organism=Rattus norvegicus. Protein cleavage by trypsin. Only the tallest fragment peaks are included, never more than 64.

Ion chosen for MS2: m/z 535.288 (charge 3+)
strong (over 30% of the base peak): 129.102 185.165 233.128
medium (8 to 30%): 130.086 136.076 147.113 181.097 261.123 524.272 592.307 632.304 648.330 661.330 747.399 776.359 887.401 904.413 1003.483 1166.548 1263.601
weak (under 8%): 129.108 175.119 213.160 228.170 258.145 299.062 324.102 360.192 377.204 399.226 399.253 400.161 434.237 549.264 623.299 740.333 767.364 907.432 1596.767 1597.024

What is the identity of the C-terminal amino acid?
Residue: lysine (K).

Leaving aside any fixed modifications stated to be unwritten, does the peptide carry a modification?
None to report.

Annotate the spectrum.
m/z 129.10: y1-H2O
m/z 130.09: y1-NH3
m/z 136.08: immonium Y
m/z 147.11: y1
m/z 185.17: a2
m/z 213.16: b2
m/z 228.17: int(VK)
m/z 233.13: int(PY-CO)
m/z 258.15: y2-H2O
m/z 261.12: int(PY)
m/z 360.19: int(PYV)
m/z 377.20: y3
m/z 400.16: int(DHF)
m/z 524.27: y4
m/z 623.30: y10-H2O++
m/z 632.30: y10++
m/z 661.33: y5
m/z 740.33: int(PYVQDH)
m/z 776.36: y6
m/z 904.41: y7
m/z 1003.48: y8
m/z 1166.55: y9
m/z 1263.60: y10

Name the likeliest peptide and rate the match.
LVKPYVQDHFTEK
Certainty: 0.99